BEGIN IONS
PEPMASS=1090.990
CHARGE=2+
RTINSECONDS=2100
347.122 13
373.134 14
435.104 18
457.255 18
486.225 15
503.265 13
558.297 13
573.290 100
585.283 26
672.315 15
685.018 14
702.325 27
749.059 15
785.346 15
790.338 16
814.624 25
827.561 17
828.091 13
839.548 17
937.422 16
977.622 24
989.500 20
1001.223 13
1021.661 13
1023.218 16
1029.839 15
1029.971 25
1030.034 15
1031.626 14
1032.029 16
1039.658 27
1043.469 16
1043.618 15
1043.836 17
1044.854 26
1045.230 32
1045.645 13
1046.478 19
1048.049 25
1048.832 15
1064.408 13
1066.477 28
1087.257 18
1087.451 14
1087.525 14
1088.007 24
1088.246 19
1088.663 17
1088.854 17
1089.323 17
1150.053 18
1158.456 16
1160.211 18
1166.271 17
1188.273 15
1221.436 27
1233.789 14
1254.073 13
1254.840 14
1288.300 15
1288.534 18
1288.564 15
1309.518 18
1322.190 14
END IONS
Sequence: NEELVSMNVQGDYEPIDATG (confidence 90%)
PTMs: none
Molecular formula: C91H141N23O37S
Calculated mass: 2179.9579 Da
Explained intensity: 18%
Bond coverage: 6 of 19
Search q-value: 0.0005
From protein: Argininosuccinate synthase (Ass1, P16460)
Species: Mus musculus
Identified fragments: b3 (373.134); b4 (486.225); y6 (573.290); b5 (585.283); b6 (672.315); y7 (702.325); b7-H2O (785.346)

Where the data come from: The sample is from Mus musculus. The study builds a DIA-MS peptidomics workflow for mouse plasma, using organ-derived peptides to make empirical spectral libraries. Peptide extracts from plasma and eleven organs were acquired by DDA and DIA, used to build libraries, and then applied to plasma DIA data. Experimental condition: material: plasma; extract: endogenous peptide extract. Measurement was carried out with no protease digestion. The mass spectrometer was timsTOF HT.